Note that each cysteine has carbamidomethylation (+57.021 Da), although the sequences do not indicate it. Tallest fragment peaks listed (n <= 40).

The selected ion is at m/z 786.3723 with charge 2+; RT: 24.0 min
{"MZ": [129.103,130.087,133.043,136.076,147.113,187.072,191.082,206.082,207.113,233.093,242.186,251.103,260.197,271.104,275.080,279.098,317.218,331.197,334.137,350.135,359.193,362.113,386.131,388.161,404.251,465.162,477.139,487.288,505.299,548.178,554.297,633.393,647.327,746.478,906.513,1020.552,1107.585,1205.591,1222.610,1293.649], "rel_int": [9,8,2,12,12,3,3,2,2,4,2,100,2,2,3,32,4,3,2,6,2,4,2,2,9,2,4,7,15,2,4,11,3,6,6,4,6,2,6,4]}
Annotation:
y1-H2O: 129.103
y1-NH3: 130.087
imm C(cam): 133.043
imm Y: 136.076
y1: 147.113
AD internal: 187.072
y2-H2O: 242.186
a2: 251.103
y2: 260.197
NC internal: 275.080
b2: 279.098
y3: 317.218
b3: 350.135
TSGI internal: 359.193
SNC internal: 362.113
y4: 404.251
b4: 465.162
DSNC internal: 477.139
y5-H2O: 487.288
y5: 505.299
y10++: 554.297
y6: 633.393
y12++: 647.327
y7: 746.478
y8: 906.513
y9: 1020.552
y10: 1107.585
y11-NH3: 1205.591
y11: 1222.610
y12: 1293.649
Suggested sequence: DYADSNCLKTSGIK
Confidence: 0.99
Modifications: only the fixed ones; Monoisotopic mass: 1570.7297 Da; Error: +0.2 ppm; Intensity explained: 92%; Measured neutral mass: 1570.730 Da

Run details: Experimental condition: run type: standard. Acquired with HCD fragmentation. The peptides are synthetic standards.